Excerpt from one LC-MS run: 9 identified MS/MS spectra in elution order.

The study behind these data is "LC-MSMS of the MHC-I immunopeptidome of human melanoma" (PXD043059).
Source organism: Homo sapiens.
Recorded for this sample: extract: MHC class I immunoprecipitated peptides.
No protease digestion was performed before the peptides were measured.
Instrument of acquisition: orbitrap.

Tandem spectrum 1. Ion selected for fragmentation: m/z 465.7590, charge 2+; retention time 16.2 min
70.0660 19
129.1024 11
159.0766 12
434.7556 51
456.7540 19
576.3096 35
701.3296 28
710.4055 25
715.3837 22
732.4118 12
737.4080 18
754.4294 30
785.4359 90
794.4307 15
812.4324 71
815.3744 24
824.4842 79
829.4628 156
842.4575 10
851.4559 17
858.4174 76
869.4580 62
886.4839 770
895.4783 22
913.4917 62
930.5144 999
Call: TPRSGVRGT, fairly high
PTMs: none | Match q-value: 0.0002 | Protein: DNA replication licensing factor MCM4 (MCM4, P33991)
Peak labels: 576.3096 [y6+] | 732.4118 [y7+] | 829.4628 [y8+] | 754.4294 [b7+] | 159.0766 [y2-H2O+] | 715.3837 [y7-NH3+] | 812.4324 [y8-NH3+] | 737.4080 [b7-NH3+] | 794.4307 [b8-NH3+] | 456.7540 [prec-H2O++] | 930.5144 [prec+] | 70.0660 [immonium P]

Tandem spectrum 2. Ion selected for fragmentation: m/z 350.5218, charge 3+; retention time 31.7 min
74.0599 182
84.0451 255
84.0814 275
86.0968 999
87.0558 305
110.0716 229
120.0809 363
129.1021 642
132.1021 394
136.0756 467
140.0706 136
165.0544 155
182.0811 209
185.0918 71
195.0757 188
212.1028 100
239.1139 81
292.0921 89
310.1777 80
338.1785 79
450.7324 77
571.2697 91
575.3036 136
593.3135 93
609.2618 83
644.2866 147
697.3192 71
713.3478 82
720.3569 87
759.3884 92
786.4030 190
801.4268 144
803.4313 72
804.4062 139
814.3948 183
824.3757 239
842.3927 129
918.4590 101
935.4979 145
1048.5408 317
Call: NPNHRTPTL, fairly high
PTMs: none | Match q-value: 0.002 | Protein: Protein PML (PML, P29590)
Peak labels: 132.1021 [y1+] | 935.4979 [y8+] | 212.1028 [b2+] | 720.3569 [b6+] | 918.4590 [b8+] | 195.0757 [b2-NH3+] | 450.7324 [b8-H2O++] | 87.0558 [a1+] | 74.0599 [immonium T] | 86.0968 [immonium L/I] | 110.0716 [immonium H]

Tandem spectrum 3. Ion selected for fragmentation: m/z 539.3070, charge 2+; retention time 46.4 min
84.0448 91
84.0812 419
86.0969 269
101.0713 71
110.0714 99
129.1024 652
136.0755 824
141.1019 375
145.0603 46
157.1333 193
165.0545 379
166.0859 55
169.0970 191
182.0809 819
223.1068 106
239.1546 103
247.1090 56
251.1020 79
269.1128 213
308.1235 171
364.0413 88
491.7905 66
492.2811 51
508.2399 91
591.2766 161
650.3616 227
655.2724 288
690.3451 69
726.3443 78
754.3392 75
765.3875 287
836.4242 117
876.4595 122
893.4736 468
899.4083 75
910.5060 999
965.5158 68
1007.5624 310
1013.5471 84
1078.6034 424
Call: KISGGPRISY, fairly high
PTMs: none | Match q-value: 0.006 | Protein: Melanoma-associated antigen 6 (MAGEA6, P43360)
Peak labels: 182.0809 [y1+] | 269.1128 [y2+] | 836.4242 [y8+] | 251.1020 [y2-H2O+] | 84.0812 [immonium K-NH3] | 86.0969 [immonium L/I] | 136.0755 [immonium Y]

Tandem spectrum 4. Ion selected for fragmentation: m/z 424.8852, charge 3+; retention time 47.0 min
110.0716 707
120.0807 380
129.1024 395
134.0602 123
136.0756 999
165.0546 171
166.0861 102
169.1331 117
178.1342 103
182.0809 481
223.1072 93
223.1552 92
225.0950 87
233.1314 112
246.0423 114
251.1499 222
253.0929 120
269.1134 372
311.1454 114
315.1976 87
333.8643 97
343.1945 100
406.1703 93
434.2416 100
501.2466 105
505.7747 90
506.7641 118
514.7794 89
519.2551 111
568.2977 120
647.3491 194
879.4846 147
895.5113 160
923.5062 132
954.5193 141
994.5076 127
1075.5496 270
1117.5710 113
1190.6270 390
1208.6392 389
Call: M[+15.9949]LDHLKLHSY, high
PTMs: oxidation on M1 | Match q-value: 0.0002 | Protein: Isocitrate dehydrogenase [NAD] subunit gamma, mitochondrial (IDH3G, P51553)
Peak labels: 182.0809 [y1+] | 269.1134 [y2+] | 406.1703 [y3+] | 519.2551 [y4+] | 647.3491 [y5+] | 506.7641 [y8++] | 434.2416 [b7++] | 501.2466 [y4-H2O+] | 879.4846 [y7-H2O+] | 994.5076 [y8-H2O+] | 233.1314 [a2+] | 223.1552 [internal HL-CO] | 251.1499 [internal HL] | 253.0929 [internal DH] | 110.0716 [immonium H] | 136.0756 [immonium Y]

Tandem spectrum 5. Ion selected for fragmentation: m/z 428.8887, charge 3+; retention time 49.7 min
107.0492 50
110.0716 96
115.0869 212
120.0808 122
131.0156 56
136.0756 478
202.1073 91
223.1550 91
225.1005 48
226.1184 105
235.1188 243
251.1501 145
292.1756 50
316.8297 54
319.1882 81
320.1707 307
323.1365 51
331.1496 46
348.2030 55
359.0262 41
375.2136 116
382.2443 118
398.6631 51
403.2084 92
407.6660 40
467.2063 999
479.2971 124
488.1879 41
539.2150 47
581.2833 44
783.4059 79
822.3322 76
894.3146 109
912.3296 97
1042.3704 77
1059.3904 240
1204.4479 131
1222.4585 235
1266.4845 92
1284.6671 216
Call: RYM[+15.9949]PQNPHII, fairly high
PTMs: oxidation on M3 | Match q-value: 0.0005 | Protein: Histone-binding protein RBBP7 (RBBP7, Q16576)
Peak labels: 382.2443 [y3+] | 479.2971 [y4+] | 320.1707 [b2+] | 467.2063 [b3+] | 403.2084 [b3-CH4SO+] | 225.1005 [b3-H2O++] | 292.1756 [a2+] | 223.1550 [internal HI-CO] | 226.1184 [internal PQ] | 235.1188 [internal PH] | 251.1501 [internal HI] | 348.2030 [internal PHI] | 110.0716 [immonium H] | 136.0756 [immonium Y]

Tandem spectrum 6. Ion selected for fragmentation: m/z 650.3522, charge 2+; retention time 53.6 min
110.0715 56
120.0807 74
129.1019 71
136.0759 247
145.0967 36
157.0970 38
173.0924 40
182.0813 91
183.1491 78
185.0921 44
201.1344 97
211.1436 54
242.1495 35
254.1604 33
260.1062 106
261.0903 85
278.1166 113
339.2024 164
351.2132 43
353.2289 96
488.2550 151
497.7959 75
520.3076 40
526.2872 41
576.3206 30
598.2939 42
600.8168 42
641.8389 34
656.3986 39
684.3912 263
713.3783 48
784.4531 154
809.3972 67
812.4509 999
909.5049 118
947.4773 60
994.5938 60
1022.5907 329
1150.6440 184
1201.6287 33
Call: VPRPPHQPLQM, high
PTMs: none | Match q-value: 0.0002 | Protein: ETS translocation variant 5 (ETV5, P41161)
Peak labels: 278.1166 [y2+] | 488.2550 [y4+] | 947.4773 [y8+] | 600.8168 [y10++] | 353.2289 [b3+] | 684.3912 [b6+] | 812.4509 [b7+] | 909.5049 [b8+] | 1022.5907 [b9+] | 1150.6440 [b10+] | 260.1062 [y2-H2O+] | 261.0903 [y2-NH3+] | 656.3986 [a6+] | 784.4531 [a7+] | 994.5938 [a9+] | 641.8389 [prec-NH3++] | 183.1491 [internal PL-CO] | 211.1436 [internal PL] | 242.1495 [internal LQ] | 254.1604 [internal PR] | 339.2024 [internal QPL] | 351.2132 [internal PRP] | 713.3783 [internal PRPPHQ] | 110.0715 [immonium H]

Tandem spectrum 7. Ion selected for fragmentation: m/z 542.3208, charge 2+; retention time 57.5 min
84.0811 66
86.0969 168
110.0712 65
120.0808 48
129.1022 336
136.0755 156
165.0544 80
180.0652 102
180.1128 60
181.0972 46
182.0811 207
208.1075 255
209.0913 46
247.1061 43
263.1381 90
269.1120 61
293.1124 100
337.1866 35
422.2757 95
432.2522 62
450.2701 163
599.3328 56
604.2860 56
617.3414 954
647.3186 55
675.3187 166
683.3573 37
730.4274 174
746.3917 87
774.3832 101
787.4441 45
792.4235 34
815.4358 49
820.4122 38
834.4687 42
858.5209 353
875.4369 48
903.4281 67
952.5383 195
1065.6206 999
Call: QPKLPMRTL, high
PTMs: none | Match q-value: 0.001 | Protein: Eukaryotic translation initiation factor 4 gamma 3 (EIF4G3, O43432)
Peak labels: 617.3414 [y5+] | 730.4274 [y6+] | 858.5209 [y7+] | 952.5383 [b8+] | 599.3328 [y5-H2O+] | 208.1075 [b2-H2O+] | 209.0913 [b2-NH3+] | 337.1866 [b3-NH3+] | 450.2701 [b4-NH3+] | 834.4687 [b7-NH3+] | 84.0811 [immonium K-NH3] | 86.0969 [immonium L/I]

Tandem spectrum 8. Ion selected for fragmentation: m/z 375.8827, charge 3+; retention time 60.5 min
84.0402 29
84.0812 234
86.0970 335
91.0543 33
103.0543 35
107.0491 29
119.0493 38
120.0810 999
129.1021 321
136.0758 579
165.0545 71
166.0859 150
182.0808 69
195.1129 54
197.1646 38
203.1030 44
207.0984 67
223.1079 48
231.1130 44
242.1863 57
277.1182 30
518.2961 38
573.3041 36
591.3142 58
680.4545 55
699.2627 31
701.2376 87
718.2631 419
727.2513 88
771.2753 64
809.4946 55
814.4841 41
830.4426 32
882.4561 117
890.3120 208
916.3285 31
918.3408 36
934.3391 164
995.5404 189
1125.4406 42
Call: KIYGEKLQF, fairly high
PTMs: none | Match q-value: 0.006 | Protein: Kinetochore protein Spc25 (SPC25, Q9HBM1)
Peak labels: 166.0859 [y1+] | 242.1863 [b2+] | 591.3142 [b5+] | 277.1182 [y2-NH3+] | 518.2961 [y4-NH3+] | 573.3041 [b5-H2O+] | 814.4841 [b7-H2O+] | 84.0812 [immonium K-NH3] | 86.0970 [immonium L/I] | 120.0810 [immonium F] | 136.0758 [immonium Y]

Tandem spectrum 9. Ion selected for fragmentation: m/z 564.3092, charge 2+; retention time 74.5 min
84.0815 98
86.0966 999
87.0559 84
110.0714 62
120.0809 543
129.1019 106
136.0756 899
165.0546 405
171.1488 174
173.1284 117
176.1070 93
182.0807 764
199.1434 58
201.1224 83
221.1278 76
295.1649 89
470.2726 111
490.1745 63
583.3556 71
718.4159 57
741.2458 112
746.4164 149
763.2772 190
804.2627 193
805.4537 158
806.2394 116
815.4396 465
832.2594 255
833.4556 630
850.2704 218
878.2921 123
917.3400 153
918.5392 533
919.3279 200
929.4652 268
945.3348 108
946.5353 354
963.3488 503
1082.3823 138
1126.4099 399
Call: VVDRIYSLY, high
PTMs: none | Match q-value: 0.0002 | Protein: Abnormal spindle-like microcephaly-associated protein (ASPM, Q8IZT6)
Peak labels: 182.0807 [y1+] | 295.1649 [y2+] | 929.4652 [y7+] | 199.1434 [b2+] | 470.2726 [b4+] | 583.3556 [b5+] | 746.4164 [b6+] | 833.4556 [b7+] | 946.5353 [b8+] | 815.4396 [b7-H2O+] | 171.1488 [a2+] | 805.4537 [a7+] | 918.5392 [a8+] | 173.1284 [internal SL-CO] | 201.1224 [internal SL] | 86.0966 [immonium L/I] | 136.0756 [immonium Y]